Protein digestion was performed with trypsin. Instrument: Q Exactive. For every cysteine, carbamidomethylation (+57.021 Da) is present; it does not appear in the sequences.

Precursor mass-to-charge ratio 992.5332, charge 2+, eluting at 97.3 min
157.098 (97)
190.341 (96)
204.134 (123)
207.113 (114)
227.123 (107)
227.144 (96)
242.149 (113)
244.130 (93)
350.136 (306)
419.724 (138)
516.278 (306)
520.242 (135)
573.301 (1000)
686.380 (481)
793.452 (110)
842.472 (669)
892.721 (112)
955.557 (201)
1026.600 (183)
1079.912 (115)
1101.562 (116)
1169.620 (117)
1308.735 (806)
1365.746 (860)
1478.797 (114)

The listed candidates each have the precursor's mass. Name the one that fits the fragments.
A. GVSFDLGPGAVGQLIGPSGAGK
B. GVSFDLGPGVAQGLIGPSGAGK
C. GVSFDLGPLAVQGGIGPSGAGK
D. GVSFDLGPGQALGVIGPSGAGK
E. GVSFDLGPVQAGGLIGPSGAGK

(D)

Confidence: confident
Annotated peaks: 573.301 y7; 1365.746 y16; 1308.735 y15; 842.472 y10; 686.380 y8; 350.136 int. SFD; 516.278 y6; 955.557 y11; 1026.600 y12; 204.134 y2; 242.149 int. ALG; 157.098 b2; 244.130 b3